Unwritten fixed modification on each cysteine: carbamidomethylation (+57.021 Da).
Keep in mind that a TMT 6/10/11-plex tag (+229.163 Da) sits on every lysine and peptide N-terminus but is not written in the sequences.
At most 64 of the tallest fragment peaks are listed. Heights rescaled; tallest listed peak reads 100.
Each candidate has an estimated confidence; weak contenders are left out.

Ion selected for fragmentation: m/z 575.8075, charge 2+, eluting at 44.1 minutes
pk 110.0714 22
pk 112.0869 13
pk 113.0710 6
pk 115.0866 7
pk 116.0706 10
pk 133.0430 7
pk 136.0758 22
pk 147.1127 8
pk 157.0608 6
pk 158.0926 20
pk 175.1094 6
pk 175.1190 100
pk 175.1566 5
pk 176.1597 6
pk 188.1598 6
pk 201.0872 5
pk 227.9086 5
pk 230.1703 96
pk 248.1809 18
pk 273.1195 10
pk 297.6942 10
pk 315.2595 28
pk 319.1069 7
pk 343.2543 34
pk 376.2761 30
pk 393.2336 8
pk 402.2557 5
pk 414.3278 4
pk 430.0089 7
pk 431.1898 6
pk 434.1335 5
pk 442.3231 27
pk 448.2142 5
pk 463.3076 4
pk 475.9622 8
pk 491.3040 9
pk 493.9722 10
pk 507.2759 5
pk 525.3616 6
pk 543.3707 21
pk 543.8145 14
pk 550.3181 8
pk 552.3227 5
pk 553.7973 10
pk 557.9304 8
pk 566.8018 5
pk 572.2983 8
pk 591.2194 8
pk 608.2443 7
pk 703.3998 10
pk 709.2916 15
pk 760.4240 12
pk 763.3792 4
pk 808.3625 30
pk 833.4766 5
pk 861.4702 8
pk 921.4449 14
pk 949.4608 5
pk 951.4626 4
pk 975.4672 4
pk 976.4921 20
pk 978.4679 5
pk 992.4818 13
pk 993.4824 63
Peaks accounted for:
* 175.12 = y1 +R
* 448.21 = y4 +GTD
* 608.24 = y5 +C
* 709.29 = y6 +T
* 808.36 = y7 +V
* 343.25 = b1 +I
* 442.32 = b2 +V
* 543.37 = b3 +T
* 703.40 = b4 +C
* 760.42 = b5 +G
* 861.47 = b6 +T
* 976.49 = b7 +D
* 158.09 = y1-NH3
* 273.12 = y2-NH3
* 431.19 = y4-NH3
* 591.22 = y5-NH3
* 525.36 = b3-H2O
* 315.26 = a1
* 414.33 = a2
* 833.48 = a6
* 566.80 = precursor-H2O++
* 319.11 = TCG internal
* 434.13 = CGTD internal
* 112.09 = immonium R-NH3
* 133.04 = immonium C(cam)
* 230.17 = whole tag
Call: IVTCGTDR
Estimated confidence: 0.99
Other possibilities: none close
Modified residues: only the fixed ones; Elemental formula: C44[13C]4H84N13[15N]O16S; Theoretical neutral mass: 1149.6015 Da; Backbone bonds with an ion: 7 of 7; Residues the ladder does not order: none

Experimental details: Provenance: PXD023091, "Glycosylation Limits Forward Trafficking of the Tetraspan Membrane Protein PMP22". The origin of the sample is Homo sapiens. HEK293 cells transfected with myc-PMP22 variants; anti-myc co-IP from CHAPS lysates, chloroform/methanol precipitation, trypsin digestion, TMT 6-plex labelling; MudPIT LC-MS/MS on Q Exactive HF or Exploris 480, DDA HCD. Conditions of this sample: strain: HEK293; material: cell lysate; treatment: anti-myc co-immunoprecipitation (PMP22 bait); extract: anti-myc immunoprecipitate; method: TMT 6-plex, MudPIT LC-MS/MS. The peptides result from digestion with trypsin. Fragmentation mode: HCD.